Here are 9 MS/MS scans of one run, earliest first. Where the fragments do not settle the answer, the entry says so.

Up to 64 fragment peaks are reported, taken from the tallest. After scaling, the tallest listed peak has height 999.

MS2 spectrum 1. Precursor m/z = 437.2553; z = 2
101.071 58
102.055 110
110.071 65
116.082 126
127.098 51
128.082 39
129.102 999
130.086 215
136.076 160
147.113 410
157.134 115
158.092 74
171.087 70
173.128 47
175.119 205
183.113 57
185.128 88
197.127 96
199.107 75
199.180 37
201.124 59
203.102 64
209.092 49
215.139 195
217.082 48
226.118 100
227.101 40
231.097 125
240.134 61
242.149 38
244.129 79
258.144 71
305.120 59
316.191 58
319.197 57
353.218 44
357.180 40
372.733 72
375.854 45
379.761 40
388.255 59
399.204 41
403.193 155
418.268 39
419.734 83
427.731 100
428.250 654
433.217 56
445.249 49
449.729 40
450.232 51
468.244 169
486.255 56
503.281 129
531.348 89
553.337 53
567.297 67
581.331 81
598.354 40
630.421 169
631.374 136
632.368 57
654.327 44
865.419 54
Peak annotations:
147.113 y1
388.255 y3
503.281 y4
631.374 y5
316.191 y5^2
372.733 y6^2
486.255 b4
129.102 y1-H2O
130.086 y1-NH3
258.144 y2-NH3
353.218 b3-H2O
468.244 b4-H2O
581.331 b5-H2O
102.055 a1
215.139 a2
428.250 precursor-H2O^2
101.071 imm Q
Sequences that fit:
1. ELKDLQK (95%)
Modifications: none
Chemical formula: C38H68N10O13
Share of listed intensity explained: 51%
Probable second peptide in the scan: DKVIVATK/2 at m/z 437.27, with b2 244.129, y3 319.197, y4 418.268, y5 531.348, y6 630.421

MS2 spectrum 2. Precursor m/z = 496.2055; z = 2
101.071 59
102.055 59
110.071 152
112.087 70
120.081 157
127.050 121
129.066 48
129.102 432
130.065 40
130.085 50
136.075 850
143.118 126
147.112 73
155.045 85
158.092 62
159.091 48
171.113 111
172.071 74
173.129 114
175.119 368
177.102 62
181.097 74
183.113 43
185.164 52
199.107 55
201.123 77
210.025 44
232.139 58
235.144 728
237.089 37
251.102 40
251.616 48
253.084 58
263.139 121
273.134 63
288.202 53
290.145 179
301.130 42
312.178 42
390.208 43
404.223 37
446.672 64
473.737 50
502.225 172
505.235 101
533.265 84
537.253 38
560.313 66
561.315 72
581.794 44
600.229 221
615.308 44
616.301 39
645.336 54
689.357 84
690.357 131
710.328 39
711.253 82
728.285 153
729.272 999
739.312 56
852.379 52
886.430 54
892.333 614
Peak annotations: no assignments
Sequences that fit: not identified

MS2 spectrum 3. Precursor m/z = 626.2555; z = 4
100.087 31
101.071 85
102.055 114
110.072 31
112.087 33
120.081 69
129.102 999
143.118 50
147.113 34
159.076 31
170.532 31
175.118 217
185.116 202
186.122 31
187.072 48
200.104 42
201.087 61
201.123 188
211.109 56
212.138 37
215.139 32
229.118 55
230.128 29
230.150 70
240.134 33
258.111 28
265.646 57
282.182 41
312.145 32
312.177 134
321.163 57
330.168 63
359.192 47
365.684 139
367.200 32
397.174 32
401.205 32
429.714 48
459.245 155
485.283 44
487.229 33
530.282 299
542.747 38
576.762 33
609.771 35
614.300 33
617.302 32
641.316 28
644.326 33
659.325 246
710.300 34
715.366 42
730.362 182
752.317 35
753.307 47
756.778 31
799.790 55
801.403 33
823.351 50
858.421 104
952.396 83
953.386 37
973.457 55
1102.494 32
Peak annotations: no assignments
Sequences that fit: no peptide assigned

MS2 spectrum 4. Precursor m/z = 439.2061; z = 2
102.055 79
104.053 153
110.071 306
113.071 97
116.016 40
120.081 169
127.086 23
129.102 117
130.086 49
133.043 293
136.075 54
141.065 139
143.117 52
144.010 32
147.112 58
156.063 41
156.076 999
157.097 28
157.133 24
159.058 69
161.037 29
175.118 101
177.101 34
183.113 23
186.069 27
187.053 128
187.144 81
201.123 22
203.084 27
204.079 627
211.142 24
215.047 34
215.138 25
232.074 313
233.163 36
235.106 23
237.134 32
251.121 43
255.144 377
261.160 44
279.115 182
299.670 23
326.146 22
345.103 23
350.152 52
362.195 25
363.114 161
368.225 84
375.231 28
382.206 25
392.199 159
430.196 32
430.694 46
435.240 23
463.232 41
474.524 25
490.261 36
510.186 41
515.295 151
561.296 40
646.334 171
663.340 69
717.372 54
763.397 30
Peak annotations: no assignments
Sequences that fit: unknown

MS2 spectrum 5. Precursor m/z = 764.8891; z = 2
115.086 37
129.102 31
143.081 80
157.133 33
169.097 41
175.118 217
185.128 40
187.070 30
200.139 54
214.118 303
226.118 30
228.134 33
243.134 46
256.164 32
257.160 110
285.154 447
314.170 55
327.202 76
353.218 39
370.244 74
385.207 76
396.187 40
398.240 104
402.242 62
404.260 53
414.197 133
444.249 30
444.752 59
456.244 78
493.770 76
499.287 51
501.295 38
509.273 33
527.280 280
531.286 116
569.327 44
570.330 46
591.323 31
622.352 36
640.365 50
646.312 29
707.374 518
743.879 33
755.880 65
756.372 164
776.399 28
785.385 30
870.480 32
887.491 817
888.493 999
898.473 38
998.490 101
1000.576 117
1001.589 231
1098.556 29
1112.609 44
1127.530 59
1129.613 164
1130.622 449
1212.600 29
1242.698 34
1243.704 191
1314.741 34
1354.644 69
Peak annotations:
175.118 y1
402.242 y3
531.286 y4
646.312 y5
493.770 y8^2
707.374 y12^2
187.070 b2
414.197 b4
998.490 b9
1127.530 b10
1354.644 b12
785.385 y6-NH3
898.473 y7-NH3
1098.556 y9-NH3
1212.600 y10-NH3
396.187 b4-H2O
755.880 precursor-H2O^2
756.372 precursor-NH3^2
314.170 internal EAL
Sequences that fit:
1. DALNEALRDEVQR (98%)
Modifications: none
Chemical formula: C62H105N21O24
Share of listed intensity explained: 25%

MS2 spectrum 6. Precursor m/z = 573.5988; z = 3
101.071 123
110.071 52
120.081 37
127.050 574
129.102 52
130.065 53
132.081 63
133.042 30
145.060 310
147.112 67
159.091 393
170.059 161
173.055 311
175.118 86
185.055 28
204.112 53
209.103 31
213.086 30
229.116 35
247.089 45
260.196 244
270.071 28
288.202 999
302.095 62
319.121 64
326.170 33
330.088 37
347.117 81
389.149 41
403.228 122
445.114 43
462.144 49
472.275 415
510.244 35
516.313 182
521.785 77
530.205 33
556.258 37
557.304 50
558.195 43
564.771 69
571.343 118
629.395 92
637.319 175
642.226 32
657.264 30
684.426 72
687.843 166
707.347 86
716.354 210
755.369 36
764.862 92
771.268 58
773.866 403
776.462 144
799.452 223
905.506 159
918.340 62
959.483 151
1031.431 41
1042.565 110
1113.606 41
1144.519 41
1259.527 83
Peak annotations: no assignments
Sequences that fit: not identified
A peptide near this m/z would explain some peaks: WC[Carbamidomethyl]DIVPDLK/2 at m/z 573.29, with y1 147.112, y2 260.196, b2 347.117, b3 462.144, y4 472.275, y5 571.343, y6 684.426, y7 799.452, y8 959.483

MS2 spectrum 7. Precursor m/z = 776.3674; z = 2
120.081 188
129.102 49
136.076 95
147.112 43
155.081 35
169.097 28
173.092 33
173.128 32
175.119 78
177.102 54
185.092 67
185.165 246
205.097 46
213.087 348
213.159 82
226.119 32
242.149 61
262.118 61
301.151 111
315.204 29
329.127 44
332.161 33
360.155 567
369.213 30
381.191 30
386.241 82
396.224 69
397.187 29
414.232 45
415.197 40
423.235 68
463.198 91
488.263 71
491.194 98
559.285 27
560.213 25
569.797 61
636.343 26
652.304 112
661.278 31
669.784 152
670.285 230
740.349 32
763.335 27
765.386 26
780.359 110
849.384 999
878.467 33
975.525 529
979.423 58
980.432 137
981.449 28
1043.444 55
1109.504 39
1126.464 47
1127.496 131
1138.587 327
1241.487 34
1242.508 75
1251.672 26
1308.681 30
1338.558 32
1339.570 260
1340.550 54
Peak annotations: no assignments
Sequences that fit: no peptide assigned

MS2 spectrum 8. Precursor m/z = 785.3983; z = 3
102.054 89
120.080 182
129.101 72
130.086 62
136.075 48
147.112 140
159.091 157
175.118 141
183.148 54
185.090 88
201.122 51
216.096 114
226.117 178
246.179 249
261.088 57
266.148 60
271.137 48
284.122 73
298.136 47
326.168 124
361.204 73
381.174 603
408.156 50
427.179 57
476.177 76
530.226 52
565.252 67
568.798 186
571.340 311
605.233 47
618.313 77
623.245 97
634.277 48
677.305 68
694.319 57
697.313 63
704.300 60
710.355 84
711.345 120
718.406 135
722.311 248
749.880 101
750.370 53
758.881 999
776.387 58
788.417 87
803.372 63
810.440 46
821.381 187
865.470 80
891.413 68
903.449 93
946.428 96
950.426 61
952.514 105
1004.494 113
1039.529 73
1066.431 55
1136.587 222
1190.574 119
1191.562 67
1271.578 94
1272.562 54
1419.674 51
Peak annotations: no assignments
Sequences that fit: no confident match

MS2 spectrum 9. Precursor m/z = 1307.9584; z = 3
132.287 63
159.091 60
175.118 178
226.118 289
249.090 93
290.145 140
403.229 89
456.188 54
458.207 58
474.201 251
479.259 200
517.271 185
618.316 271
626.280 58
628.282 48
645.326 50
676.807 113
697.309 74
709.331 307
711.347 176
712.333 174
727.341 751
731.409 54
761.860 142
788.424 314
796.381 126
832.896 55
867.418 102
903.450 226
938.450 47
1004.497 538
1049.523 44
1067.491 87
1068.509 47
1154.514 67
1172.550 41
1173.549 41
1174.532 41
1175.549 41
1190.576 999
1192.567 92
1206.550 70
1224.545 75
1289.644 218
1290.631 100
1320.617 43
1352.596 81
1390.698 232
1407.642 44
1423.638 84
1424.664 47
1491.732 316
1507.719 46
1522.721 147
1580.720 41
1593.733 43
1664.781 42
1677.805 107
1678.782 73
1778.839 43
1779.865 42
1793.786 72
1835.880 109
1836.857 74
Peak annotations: no assignments
Sequences that fit: unknown

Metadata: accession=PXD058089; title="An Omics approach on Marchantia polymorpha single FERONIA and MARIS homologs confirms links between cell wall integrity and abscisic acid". The sample was taken from Marchantia polymorpha. The study compares Marchantia polymorpha knock-down mutants of the FERONIA homolog (Mpfer-1) and the MARIS homolog (Mpmri-1) with wild-type Tak-1 and Tak-2 by transcriptomics and proteomics. It asks how these cell wall integrity components regulate defense and abscisic acid responses. Thalli with rhizoids ground, urea/DTT extraction, chloroform-methanol precipitation, trypsin digest; pooled library SCX StageTip fractionation; EASY-nLC 1200 C18 nanoLC, Q Exactive Plus, data-dependent Top15 HCD. Recorded for this sample: run type: fraction series; material: thallus with rhizoids; pooled conditions: Tak-1, Tak-2, Mpfer-1, Mpmri-1; extract: strong cation exchange fractionation; fraction: SCX fraction 7. Digestion of the proteins employed trypsin. Instrument used: Q Exactive Plus. Fragmentation used: HCD.